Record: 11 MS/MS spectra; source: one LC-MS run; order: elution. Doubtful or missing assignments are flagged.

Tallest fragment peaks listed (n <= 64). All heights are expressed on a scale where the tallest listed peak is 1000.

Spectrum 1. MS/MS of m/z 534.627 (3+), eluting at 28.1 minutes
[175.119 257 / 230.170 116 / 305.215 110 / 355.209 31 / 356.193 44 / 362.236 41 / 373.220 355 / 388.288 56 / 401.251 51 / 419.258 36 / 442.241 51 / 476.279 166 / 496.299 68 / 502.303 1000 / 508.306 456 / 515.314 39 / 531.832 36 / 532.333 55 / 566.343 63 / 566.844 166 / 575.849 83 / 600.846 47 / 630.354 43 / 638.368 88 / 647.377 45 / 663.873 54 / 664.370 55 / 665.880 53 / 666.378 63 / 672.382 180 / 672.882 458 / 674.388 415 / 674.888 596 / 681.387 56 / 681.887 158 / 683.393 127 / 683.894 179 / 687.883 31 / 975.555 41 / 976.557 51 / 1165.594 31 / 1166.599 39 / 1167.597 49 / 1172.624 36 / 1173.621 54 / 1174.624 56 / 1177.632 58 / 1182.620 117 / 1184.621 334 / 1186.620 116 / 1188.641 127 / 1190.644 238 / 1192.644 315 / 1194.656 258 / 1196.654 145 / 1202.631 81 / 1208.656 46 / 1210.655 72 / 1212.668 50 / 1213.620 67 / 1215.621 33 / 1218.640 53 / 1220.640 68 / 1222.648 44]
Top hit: [+304.2071]-GGGPGK[+304.2071]S[+79.9663]PTR - 99%
Assignments: {"y1": 175.119, "y3": 373.220, "b1": 362.236, "b2": 419.258, "b3": 476.279, "b5": 630.354, "b6(2+)": 531.832, "y3-H2O": 355.209, "y3-NH3": 356.193, "y4-H3PO4": 442.241, "y8-NH3": 1166.599, "b2-H2O": 401.251, "b7-H3PO4(2+)": 566.343, "cleaved tag": 305.215, "y8-NH3+i": 1167.597}

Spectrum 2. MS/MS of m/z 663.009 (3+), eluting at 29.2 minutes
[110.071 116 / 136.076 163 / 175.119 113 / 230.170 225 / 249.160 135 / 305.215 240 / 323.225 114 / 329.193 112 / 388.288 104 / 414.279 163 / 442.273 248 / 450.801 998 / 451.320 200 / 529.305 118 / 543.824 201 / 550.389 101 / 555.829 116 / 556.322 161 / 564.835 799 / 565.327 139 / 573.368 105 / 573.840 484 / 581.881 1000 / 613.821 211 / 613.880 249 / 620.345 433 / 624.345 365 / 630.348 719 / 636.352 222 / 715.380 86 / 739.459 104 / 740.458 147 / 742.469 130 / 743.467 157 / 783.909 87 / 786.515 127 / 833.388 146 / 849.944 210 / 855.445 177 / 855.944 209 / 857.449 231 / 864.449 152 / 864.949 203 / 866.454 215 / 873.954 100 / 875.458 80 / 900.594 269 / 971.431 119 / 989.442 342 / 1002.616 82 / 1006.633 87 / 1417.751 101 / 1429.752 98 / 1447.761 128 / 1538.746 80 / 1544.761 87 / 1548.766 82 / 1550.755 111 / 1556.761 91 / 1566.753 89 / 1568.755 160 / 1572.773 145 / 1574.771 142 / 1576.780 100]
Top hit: [+304.2071]-HSC[+57.0215]SGSS[+79.9663]PPRVK[+304.2071] - 85%; alternatively [+304.2071]-HSC[+57.0215]SGS[+79.9663]SPPRVK[+304.2071] - 10%
The doubt is over which residue is modified.
Assignments (first sequence): {"y1": 451.320, "y2": 550.389, "y5": 900.594, "y5(2+)": 450.801, "b1": 442.273, "b2": 529.305, "b5": 833.388, "y4-NH3": 786.515, "y11-H3PO4": 1447.761, "b7-H3PO4": 989.442, "a1": 414.279, "precursor-H3PO4(3+)": 630.348, "H immonium": 110.071, "cleaved tag": 305.215}

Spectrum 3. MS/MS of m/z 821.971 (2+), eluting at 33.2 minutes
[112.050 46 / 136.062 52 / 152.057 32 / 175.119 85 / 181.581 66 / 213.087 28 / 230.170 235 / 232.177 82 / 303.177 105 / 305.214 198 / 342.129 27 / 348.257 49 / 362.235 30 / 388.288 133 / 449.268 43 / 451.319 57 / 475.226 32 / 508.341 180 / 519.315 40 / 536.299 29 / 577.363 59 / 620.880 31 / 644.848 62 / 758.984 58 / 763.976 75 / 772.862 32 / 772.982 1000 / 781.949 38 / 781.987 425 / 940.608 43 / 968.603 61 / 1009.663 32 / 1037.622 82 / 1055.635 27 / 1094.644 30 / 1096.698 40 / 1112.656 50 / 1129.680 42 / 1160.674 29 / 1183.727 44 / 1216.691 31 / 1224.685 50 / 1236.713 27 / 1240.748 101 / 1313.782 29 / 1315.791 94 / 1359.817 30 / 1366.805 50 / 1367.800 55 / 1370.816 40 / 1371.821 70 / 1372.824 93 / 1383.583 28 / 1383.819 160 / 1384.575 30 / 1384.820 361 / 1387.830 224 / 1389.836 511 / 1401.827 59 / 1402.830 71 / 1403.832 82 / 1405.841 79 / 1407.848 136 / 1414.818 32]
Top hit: [+304.2071]-GSSK[+304.2071]S[+79.9663]GK[+304.2071] - 99%
Assignments: {"y1": 451.319, "y2": 508.341, "b1": 362.235, "b2": 449.268, "b3": 536.299, "b4": 968.603, "y3-H3PO4": 577.363, "y4-H3PO4": 1009.663, "y5-H3PO4": 1096.698, "y6-H3PO4": 1183.727, "b5-H3PO4": 1037.622, "b5-H3PO4(2+)": 519.315, "b6-H3PO4": 1094.644, "a4": 940.608, "precursor-H3PO4(2+)": 772.982, "cleaved tag": 305.214}

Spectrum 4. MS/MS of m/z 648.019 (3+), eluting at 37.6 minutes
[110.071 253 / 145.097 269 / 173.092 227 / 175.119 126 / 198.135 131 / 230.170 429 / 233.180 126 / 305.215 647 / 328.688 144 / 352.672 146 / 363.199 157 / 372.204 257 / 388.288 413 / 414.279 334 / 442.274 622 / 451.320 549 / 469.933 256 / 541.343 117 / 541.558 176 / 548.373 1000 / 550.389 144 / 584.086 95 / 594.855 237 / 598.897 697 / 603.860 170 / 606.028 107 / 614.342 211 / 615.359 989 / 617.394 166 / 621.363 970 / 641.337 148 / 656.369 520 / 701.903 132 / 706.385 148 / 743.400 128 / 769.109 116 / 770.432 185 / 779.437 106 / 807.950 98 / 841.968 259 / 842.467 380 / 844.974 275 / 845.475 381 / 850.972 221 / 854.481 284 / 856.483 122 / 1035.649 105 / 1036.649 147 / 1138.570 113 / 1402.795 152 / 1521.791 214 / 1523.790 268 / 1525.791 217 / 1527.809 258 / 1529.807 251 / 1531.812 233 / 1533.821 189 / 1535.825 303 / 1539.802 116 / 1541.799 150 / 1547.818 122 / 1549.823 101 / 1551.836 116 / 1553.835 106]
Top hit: [+304.2071]-HVDSLSQRS[+79.9663]PK[+304.2071] - 98%
Assignments: {"y1": 451.320, "y2": 548.373, "b1": 442.274, "b2": 541.343, "b3": 656.369, "b3(2+)": 328.688, "b4": 743.400, "b4(2+)": 372.204, "b5": 856.483, "b8(2+)": 614.342, "y3-H3PO4": 617.394, "y8-H3PO4(2+)": 594.855, "y10-H3PO4": 1402.795, "y10-H3PO4(2+)": 701.903, "b4-H2O(2+)": 363.199, "a1": 414.279, "precursor-H3PO4(3+)": 615.359, "H immonium": 110.071, "cleaved tag": 305.215}

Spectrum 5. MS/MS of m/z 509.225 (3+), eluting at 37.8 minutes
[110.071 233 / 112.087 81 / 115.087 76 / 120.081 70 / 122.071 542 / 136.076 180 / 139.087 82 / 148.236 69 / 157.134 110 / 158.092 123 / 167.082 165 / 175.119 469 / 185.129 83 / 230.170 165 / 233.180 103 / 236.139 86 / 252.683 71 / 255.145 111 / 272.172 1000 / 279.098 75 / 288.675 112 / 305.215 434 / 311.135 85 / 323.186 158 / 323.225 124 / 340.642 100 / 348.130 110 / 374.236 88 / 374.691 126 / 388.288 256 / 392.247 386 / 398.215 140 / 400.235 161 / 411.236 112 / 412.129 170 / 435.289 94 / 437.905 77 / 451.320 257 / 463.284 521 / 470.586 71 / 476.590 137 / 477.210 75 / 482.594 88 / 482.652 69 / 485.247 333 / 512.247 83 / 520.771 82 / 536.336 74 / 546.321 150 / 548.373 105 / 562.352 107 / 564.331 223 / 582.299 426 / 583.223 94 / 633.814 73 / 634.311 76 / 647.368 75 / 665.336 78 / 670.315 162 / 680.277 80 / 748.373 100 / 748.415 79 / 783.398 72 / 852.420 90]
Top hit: [+304.2071]-SATTT[+79.9663]PSGS[+79.9663]PR - 80%; alternatively [+304.2071]-SATT[+79.9663]TPSGS[+79.9663]PR - 15%
The doubt is over which residue is modified.
Assignments (first sequence): {"y1": 175.119, "y2": 272.172, "y5": 583.223, "y6": 680.277, "y6(2+)": 340.642, "b1": 392.247, "b2": 463.284, "b3": 564.331, "y1-NH3": 158.092, "y2-NH3": 255.145, "y4-H3PO4": 398.215, "y5-H3PO4": 485.247, "y6-H3PO4": 582.299, "b3-H2O": 546.321, "b4-H2O": 647.368, "b5-H3PO4": 748.415, "a2": 435.289, "a3": 536.336, "R-NH3 immonium": 112.087, "cleaved tag": 305.215}

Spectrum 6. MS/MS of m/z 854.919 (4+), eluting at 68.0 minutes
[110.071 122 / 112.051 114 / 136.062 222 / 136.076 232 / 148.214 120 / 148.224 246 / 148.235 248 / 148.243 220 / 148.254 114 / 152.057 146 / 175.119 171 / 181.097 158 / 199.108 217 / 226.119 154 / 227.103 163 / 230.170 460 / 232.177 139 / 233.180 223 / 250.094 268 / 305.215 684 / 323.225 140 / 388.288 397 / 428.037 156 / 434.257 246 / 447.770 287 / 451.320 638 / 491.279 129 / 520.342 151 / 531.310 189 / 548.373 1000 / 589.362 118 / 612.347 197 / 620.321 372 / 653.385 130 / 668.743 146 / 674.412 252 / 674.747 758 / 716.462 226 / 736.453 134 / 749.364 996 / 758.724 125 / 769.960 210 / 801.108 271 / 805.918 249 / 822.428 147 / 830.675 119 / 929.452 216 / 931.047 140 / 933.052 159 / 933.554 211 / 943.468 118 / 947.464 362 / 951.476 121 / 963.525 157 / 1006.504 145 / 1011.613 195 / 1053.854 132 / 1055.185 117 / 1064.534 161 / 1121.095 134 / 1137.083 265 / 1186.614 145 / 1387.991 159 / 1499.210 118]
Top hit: [+304.2071]-EGEEPTVYS[+79.9663]DEEEPK[+304.2071]DESARK[+304.2071] - 95%
Assignments: {"y1": 451.320, "y5(2+)": 447.770, "y8(2+)": 769.960, "y11(2+)": 963.525, "b1": 434.257, "b2": 491.279, "b3": 620.321, "b4": 749.364, "b6": 947.464, "y14-H3PO4(2+)": 1137.083, "y15-H3PO4(2+)": 1186.614, "b6-H2O": 929.452, "Y immonium": 136.076, "cleaved tag": 305.215}

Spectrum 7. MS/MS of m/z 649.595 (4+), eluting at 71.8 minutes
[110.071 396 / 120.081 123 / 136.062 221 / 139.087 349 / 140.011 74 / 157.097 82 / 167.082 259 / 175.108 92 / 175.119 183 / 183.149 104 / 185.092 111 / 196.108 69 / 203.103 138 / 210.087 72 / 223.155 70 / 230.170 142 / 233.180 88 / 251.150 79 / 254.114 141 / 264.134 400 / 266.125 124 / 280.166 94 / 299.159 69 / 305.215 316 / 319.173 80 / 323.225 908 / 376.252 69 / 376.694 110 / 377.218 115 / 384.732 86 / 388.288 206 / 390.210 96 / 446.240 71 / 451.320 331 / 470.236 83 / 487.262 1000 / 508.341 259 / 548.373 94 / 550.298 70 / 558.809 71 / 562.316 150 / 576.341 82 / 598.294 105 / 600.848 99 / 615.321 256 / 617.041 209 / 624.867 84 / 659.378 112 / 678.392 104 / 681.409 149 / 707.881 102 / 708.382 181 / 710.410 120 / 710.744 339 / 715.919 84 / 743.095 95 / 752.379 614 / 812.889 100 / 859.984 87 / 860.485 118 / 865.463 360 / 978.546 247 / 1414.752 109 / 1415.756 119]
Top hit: [+304.2071]-TTS[+79.9663]PPLSIPTTHLIHQPAGSR - 70%; alternatively [+304.2071]-TT[+79.9663]SPPLSIPTTHLIHQPAGSR - 15%; alternatively [+304.2071]-T[+79.9663]TSPPLSIPTTHLIHQPAGSR - 5%
The doubt is over which residue is modified.
Assignments (first sequence): {"y1": 175.119, "y3": 319.173, "y4": 390.210, "y5": 487.262, "y6": 615.321, "y7": 752.379, "y7(2+)": 376.694, "y8": 865.463, "y9": 978.546, "y13": 1414.752, "y13(2+)": 707.881, "y5-NH3": 470.236, "y6-NH3": 598.294, "y6-H2O(2+)": 299.159, "int(PTTHL)": 550.298, "H immonium": 110.071, "cleaved tag": 305.215, "y13+i": 1415.756}

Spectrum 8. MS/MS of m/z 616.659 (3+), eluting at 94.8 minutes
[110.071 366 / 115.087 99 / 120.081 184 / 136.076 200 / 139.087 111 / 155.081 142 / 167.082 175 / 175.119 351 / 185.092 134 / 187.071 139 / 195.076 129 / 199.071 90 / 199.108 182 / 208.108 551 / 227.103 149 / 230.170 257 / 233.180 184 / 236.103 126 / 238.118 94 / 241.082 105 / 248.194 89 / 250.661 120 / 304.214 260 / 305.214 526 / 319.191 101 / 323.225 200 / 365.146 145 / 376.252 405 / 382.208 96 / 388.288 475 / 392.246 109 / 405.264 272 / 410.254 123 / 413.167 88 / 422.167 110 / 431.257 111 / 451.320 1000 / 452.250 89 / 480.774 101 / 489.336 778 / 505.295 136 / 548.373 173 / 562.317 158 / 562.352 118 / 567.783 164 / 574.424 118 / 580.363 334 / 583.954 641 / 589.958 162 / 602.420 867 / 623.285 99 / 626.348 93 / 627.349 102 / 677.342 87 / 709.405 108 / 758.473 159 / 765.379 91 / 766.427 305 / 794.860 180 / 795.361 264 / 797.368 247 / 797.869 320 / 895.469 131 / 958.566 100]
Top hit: [+304.2071]-ALLSS[+79.9663]PEGEEK[+304.2071] - 80%; alternatively [+304.2071]-ALLS[+79.9663]SPEGEEK[+304.2071] - 15%
The doubt is over which residue is modified.
Assignments (first sequence): {"y1": 451.320, "y2": 580.363, "y3": 709.405, "y4": 766.427, "y5": 895.469, "b1": 376.252, "b2": 489.336, "b3": 602.420, "y2-H2O": 562.352, "b5-H3PO4": 758.473, "a3": 574.424, "int(PEGE)": 413.167, "cleaved tag": 305.214}

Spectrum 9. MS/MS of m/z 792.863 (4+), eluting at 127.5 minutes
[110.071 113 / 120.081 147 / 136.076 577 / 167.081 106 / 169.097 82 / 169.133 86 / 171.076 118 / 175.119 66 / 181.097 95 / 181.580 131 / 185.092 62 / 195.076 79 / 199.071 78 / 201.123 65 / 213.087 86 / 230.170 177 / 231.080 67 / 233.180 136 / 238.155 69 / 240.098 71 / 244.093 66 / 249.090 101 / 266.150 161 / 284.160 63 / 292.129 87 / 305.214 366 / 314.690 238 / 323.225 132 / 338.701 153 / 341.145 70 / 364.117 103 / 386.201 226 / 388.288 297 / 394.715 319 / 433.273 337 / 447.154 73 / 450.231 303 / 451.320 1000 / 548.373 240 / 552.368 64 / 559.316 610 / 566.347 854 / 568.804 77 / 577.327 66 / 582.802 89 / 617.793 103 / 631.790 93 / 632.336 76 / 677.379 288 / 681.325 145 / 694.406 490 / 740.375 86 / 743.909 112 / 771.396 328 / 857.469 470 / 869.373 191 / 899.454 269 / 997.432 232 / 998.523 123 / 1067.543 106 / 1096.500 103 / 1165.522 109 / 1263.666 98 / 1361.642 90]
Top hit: [+304.2071]-QGS[+79.9663]PDQVS[+79.9663]PVSEM[+15.9949]TSTSLYQDK[+304.2071] - 99%
Assignments: {"y1": 451.320, "y2": 566.347, "y3": 694.406, "y4": 857.469, "b1": 433.273, "b5": 869.373, "b6": 997.432, "b7": 1096.500, "y3-NH3": 677.379, "y3-H2O(2+)": 338.701, "b3-H3PO4": 559.316, "b5-H3PO4": 771.396, "b6-H3PO4": 899.454, "b7-H3PO4": 998.523, "b8-H3PO4": 1165.522, "b10-H3PO4": 1361.642, "int(PD-CO)": 185.092, "int(SL)": 201.123, "int(PD)": 213.087, "int(M[+15.9949]T-H2O)": 231.080, "int(DQ)": 244.093, "int(M[+15.9949]T)": 249.090, "int(PVS-H2O)": 266.150, "int(PVS)": 284.160, "int(YQ)": 292.129, "int(PDQ)": 341.145, "int(SEM[+15.9949])": 364.117, "Y immonium": 136.076, "cleaved tag": 305.214}

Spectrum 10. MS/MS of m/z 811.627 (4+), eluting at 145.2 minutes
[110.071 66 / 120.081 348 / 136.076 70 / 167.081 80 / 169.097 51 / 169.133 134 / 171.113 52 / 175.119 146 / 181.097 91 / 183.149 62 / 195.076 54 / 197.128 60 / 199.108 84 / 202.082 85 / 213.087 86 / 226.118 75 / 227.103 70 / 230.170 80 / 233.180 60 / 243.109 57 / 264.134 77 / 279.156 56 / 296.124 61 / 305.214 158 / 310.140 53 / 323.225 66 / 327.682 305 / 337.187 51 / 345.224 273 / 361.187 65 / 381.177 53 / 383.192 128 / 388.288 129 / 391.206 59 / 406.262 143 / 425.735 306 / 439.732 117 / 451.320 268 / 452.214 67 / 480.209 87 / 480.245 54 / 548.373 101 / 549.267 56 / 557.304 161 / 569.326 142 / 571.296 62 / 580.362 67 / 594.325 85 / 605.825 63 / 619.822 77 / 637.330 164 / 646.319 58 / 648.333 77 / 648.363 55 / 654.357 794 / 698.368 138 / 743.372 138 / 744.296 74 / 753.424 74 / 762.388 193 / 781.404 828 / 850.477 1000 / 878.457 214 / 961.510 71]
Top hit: [+304.2071]-TYET[+79.9663]PPPS[+79.9663]PGLDPTFSNQPVPPDAVR - 70%; alternatively [+304.2071]-TYET[+79.9663]PPPSPGLDPTFS[+79.9663]NQPVPPDAVR - 10%; alternatively [+304.2071]-TYET[+79.9663]PPPSPGLDPT[+79.9663]FSNQPVPPDAVR - 10%
The doubt is over which residue is modified.
Assignments (first sequence): {"y1": 175.119, "y3": 345.224, "y5": 557.304, "y5(2+)": 279.156, "y6": 654.357, "y6(2+)": 327.682, "y7": 753.424, "y8": 850.477, "b1": 406.262, "b2": 569.326, "b3": 698.368, "y6-NH3": 637.330, "y9-NH3": 961.510, "b4-H3PO4": 781.404, "b5-H3PO4": 878.457, "int(PV-CO)": 169.133, "int(GL)": 171.113, "int(PT-H2O)": 181.097, "int(PV)": 197.128, "int(PT)": 199.108, "int(SN)": 202.082, "int(DP)": 213.087, "int(QP)": 226.118, "int(NQ)": 243.109, "int(PPD)": 310.140, "int(PPDA)": 381.177, "int(PGLD)": 383.192, "int(PGLDP)": 480.245, "F immonium": 120.081, "Y immonium": 136.076, "cleaved tag": 305.214}

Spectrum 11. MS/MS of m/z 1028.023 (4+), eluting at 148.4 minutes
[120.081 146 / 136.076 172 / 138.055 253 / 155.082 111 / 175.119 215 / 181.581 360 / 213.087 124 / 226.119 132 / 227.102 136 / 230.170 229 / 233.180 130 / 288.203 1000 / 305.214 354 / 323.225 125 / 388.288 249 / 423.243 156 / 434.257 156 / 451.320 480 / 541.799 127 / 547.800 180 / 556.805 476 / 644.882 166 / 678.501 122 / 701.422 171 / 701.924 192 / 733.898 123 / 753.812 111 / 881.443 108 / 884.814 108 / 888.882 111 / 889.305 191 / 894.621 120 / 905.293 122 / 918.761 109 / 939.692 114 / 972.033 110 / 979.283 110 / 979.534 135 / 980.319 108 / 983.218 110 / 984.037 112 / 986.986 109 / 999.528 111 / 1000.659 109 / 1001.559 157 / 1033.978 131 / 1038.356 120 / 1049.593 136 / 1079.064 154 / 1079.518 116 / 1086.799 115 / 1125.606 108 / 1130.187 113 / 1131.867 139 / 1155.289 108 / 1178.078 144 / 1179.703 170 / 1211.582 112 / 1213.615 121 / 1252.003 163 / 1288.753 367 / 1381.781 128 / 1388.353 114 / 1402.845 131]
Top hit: unassigned

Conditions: Derived from Homo sapiens. Digested with trypsin. The mass spectrometer used was Orbitrap Fusion Lumos, with HCD as the fragmentation method.